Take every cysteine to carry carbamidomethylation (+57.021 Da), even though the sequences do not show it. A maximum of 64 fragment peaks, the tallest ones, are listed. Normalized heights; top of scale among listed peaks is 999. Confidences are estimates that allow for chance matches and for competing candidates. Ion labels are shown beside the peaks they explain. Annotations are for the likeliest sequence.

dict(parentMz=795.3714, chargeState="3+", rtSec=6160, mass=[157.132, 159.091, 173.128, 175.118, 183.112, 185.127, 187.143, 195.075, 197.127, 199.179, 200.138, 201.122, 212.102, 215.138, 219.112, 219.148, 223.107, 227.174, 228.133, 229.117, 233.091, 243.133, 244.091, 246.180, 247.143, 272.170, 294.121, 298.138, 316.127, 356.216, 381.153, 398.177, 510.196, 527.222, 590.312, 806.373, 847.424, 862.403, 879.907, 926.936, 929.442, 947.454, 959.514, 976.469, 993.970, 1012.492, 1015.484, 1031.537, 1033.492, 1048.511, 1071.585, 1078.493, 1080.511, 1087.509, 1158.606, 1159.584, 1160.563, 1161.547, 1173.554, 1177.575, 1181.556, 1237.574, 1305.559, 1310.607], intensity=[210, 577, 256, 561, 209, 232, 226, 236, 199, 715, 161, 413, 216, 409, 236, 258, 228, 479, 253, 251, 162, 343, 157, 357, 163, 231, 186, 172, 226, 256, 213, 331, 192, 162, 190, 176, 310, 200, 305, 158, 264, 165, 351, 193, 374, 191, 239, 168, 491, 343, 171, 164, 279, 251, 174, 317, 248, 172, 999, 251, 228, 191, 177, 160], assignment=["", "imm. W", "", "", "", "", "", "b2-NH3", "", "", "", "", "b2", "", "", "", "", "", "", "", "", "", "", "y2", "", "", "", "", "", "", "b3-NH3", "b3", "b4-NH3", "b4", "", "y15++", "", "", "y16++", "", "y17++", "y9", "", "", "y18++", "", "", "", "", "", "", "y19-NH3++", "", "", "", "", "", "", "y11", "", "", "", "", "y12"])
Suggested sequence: NPWEVFAETHPEGTEVEGEVK
Confidence: probable, 90%
Also possible: nothing close
Mods: none
Elemental formula: C106H154N26O37
Precursor error: -1.9 ppm
Explained intensity: 28%
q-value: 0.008
Observed mass: 2383.092 Da
Stretches of unproven order: N1-P2, A7-T9, P11-E12, G13-E19, V20-K21

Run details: Protease used: trypsin. Instrument = Q Exactive.